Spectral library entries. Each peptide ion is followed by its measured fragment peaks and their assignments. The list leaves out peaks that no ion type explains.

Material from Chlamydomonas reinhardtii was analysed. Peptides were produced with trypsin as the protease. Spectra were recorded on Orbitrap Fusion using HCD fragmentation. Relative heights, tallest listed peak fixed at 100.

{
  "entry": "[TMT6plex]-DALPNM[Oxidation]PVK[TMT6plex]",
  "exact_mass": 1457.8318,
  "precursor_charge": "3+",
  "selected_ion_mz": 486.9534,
  "ions": [[740.415,59,"b5"],[572.397,91,"y3"],[529.319,85,"b3"],[475.344,18,"y2"],[465.619,30,"precursor-CH4SO³⁺"],[376.276,100,"y1"],[345.198,10,"b1"],[230.171,96,"intact tag"]]
}
Certainty: very strong

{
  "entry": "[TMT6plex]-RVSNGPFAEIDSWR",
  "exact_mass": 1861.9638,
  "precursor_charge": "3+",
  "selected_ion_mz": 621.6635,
  "ions": [[1023.488,30,"y8"],[876.421,76,"y7"],[805.377,37,"y6"],[751.890,36,"b12²⁺"],[726.407,72,"b5-NH3"],[708.382,100,"b11²⁺"],[676.343,40,"y5"],[594.324,66,"b9²⁺"],[563.257,27,"y4"],[529.801,30,"b8²⁺"],[494.283,39,"b7²⁺"],[448.231,83,"y3"],[372.221,22,"b5²⁺"],[230.170,62,"intact tag"],[175.120,44,"y1"],[159.092,88,"Imm-W"]]
}
Certainty: very strong

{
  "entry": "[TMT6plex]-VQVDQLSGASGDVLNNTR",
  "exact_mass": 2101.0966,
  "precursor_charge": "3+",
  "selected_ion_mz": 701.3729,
  "ions": [[1303.658,3,"y13"],[1190.578,33,"y12"],[1172.568,6,"y12-H2O"],[1127.630,4,"b9"],[1103.546,31,"y11"],[1086.529,3,"y11-NH3"],[1056.588,9,"b8"],[1046.527,13,"y10"],[1038.579,3,"b8-H2O"],[999.567,10,"b7"],[981.557,3,"b7-H2O"],[975.488,50,"y9"],[958.467,5,"y9-NH3"],[957.483,3,"y9-H2O"],[912.535,21,"b6"],[888.455,43,"y8"],[884.537,5,"a6"],[831.434,15,"y7"],[799.453,100,"b5"],[771.458,8,"a5"],[716.408,26,"y6"],[671.394,47,"b4"],[617.338,32,"y5"],[600.310,3,"y5-NH3"],[556.366,24,"b3"],[504.254,20,"y4"],[487.224,4,"y4-NH3"],[457.298,25,"b2"],[390.211,4,"y3"],[329.239,6,"b1"],[276.165,3,"y2"],[260.088,6,"int(SGD)"],[244.093,5,"int(DQ)"],[230.170,6,"intact tag"],[216.097,4,"int(NT)"],[215.103,5,"int(VD)"],[175.119,4,"y1"],[145.061,4,"int(SG)"],[101.071,3,"Imm-Q"]]
}
Certainty: very strong

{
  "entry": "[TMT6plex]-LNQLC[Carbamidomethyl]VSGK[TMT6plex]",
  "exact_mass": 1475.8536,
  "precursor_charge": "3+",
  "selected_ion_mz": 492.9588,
  "ions": [[858.475,12,"b5"],[830.479,4,"a5"],[779.432,14,"y5"],[698.443,27,"b4"],[681.418,2,"b4-NH3"],[670.448,5,"a4"],[619.400,31,"y4"],[601.391,2,"y4-H2O"],[585.358,68,"b3"],[568.332,2,"b3-NH3"],[557.363,9,"a3"],[520.331,100,"y3"],[502.322,2,"y3-H2O"],[457.299,22,"b2"],[433.299,46,"y2"],[376.276,12,"y1"],[347.139,2,"int(C[Carbamidomethyl]VS)"],[343.255,8,"b1"],[315.260,2,"a1"],[274.123,1,"int(LC[Carbamidomethyl])"],[260.669,3,"y3²⁺"],[260.107,2,"int(C[Carbamidomethyl]V)"],[232.112,9,"int(C[Carbamidomethyl]V-CO)"],[230.171,9,"intact tag"],[187.108,2,"int(VS)"],[159.113,1,"int(VS-CO)"],[145.061,1,"int(SG)"],[133.043,23,"Imm-C(cam)"],[101.071,2,"Imm-Q"]]
}
Certainty: very strong

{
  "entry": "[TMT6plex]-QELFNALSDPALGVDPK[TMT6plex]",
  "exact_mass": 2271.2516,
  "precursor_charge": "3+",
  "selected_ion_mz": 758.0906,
  "ions": [[1247.652,7,"b9"],[1132.623,4,"b8"],[1114.613,1,"b8-H2O"],[1045.592,9,"b7"],[1025.623,5,"y8"],[932.507,24,"b6"],[928.569,2,"y7"],[904.513,2,"a6"],[861.470,13,"b5"],[857.532,5,"y6"],[747.427,11,"b4"],[744.448,26,"y5"],[687.426,6,"y4"],[600.357,14,"b3"],[588.357,17,"y3"],[570.346,1,"y3-H2O"],[553.299,3,"int(PALGVD)"],[513.315,5,"y8²⁺"],[487.273,6,"b2"],[473.329,100,"y2"],[438.274,1,"int(PALGV)"],[429.271,1,"y6²⁺"],[385.208,2,"int(LGVD)"],[376.276,7,"y1"],[371.157,2,"int(SDPA)"],[358.230,2,"b1"],[339.203,3,"int(PALG)"],[300.119,2,"int(SDP)"],[284.125,4,"int(DPA)"],[282.181,3,"int(PAL)"],[262.119,3,"int(FN)"],[237.168,2,"y2²⁺"],[230.171,4,"intact tag"],[213.087,2,"int(DP)"],[185.093,1,"int(DP-CO)"],[169.097,10,"int(PA)"],[141.102,5,"int(PA-CO)"],[120.081,2,"Imm-F"]]
}
Certainty: very strong